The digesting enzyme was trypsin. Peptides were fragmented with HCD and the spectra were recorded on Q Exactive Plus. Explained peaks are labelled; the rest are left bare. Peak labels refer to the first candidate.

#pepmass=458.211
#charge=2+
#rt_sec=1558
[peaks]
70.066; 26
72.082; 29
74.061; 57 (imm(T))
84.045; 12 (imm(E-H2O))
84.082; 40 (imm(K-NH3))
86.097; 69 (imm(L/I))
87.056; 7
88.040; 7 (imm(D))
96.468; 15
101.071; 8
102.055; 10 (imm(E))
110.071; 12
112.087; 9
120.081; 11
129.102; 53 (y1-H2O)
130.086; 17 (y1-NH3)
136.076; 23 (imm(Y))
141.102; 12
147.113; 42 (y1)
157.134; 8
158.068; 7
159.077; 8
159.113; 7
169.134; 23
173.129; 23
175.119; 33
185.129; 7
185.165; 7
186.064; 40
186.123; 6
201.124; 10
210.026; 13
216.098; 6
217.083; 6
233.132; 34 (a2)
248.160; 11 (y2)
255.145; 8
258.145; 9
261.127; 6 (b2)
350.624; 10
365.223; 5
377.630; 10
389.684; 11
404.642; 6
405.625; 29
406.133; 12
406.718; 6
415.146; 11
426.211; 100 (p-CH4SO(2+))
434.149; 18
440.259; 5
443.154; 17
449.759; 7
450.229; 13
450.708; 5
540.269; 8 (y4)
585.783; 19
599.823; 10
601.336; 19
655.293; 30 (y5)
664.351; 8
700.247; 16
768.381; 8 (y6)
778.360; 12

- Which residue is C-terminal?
  K, that is, lysine.

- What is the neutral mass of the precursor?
  Computed: 914.407 Da. Method: (m/z − 1.00728) × 2.

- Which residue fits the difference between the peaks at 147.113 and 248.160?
  The residue matching the gap of 101.047 is threonine (T), residue mass 101.048.

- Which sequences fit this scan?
  M[Oxidation]IDEYTK
Probability: 0.99
Lower-ranked matches: nothing close